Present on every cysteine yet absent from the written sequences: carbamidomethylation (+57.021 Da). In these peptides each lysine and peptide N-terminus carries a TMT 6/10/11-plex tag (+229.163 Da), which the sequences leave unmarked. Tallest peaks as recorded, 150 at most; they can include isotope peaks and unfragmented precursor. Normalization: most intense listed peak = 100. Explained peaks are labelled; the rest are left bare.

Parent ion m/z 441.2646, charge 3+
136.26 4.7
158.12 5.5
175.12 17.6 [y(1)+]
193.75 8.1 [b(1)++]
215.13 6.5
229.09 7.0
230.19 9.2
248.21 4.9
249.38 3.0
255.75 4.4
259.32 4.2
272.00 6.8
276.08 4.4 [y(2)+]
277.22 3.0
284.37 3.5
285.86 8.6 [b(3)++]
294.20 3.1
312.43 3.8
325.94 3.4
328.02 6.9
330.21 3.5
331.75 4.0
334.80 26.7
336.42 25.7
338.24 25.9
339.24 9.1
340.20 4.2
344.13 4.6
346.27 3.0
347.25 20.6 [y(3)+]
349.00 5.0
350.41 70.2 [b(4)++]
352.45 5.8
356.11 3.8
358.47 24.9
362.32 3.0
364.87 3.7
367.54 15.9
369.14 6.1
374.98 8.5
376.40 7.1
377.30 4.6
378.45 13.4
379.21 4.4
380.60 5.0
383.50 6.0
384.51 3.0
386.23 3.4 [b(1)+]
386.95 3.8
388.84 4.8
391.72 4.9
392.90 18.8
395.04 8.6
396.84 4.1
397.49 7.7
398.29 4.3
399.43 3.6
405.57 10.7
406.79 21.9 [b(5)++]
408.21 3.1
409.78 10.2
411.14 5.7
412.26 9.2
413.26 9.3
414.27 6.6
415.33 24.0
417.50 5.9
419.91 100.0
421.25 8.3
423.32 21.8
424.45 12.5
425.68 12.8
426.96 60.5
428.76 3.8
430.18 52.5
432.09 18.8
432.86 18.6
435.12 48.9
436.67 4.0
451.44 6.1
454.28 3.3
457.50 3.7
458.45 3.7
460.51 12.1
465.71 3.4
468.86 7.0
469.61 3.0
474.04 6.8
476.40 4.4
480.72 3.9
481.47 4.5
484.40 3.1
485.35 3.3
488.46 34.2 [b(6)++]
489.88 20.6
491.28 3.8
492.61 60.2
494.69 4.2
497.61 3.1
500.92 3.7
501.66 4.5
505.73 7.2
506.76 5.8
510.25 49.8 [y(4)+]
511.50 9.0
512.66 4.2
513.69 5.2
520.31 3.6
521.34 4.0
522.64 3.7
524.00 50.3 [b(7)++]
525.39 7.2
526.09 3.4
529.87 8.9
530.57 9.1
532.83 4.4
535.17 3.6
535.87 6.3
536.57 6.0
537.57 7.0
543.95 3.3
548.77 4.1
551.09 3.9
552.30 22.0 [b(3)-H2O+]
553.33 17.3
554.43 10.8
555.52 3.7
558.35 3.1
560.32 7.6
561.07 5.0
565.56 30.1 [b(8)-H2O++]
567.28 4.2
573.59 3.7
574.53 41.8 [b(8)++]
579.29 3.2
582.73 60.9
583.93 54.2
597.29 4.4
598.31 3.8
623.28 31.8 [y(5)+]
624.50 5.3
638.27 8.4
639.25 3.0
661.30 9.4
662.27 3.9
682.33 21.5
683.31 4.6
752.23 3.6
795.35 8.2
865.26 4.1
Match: RALEIYATR
Estimated probability: 0.99
Theoretical neutral mass: 1320.7717 Da | Mass error: +0.2 ppm | Explained intensity: 24% | Backbone bonds with an ion: 7 of 8 | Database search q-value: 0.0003 | Source protein: Kinesin light chain 2 (KLC2, Q9H0B6) | Protein positions: 349-357 | Observed mass: 1320.772 Da

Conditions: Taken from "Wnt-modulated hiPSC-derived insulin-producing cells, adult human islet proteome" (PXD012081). Sample source (organism): Homo sapiens. The digestion used trypsin. Fragmentation was carried out by CID, with Orbitrap Fusion as the instrument. MS2 resolution: low (0.5 m/z tolerance).